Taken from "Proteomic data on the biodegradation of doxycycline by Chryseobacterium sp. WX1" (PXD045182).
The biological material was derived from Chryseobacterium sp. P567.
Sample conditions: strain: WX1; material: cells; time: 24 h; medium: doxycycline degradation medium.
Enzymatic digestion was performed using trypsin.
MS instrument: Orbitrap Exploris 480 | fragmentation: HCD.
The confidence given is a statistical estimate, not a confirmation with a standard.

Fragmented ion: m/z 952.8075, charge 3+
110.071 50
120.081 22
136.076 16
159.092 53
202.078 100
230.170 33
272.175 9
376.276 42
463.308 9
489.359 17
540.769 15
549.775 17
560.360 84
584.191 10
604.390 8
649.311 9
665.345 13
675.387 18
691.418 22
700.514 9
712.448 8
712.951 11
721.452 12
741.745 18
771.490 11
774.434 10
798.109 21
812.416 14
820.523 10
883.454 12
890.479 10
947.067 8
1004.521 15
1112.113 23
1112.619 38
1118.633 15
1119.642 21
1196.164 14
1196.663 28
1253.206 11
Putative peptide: [+229.1629]-SAYNFANTFSAVYDDGNVSDIK[+229.1629]
Match probability: 0.90
Modifications: a TMT 6/10/11-plex tag on the N-terminus and a TMT 6/10/11-plex tag on K22
Elemental formula: C122[13C]8H192N28[15N]2O42
Intensity explained: 23%
Bond coverage: 7 of 21
Order not shown by the fragments: S1-N4, N7-V18
Fragment ions:
m/z 376.276: y1
m/z 230.170: tag ion
m/z 120.081: immonium F
m/z 691.418: y4
m/z 489.359: y2
m/z 136.076: immonium Y
m/z 812.416: b5
m/z 665.345: b4
m/z 883.454: b6
m/z 604.390: y3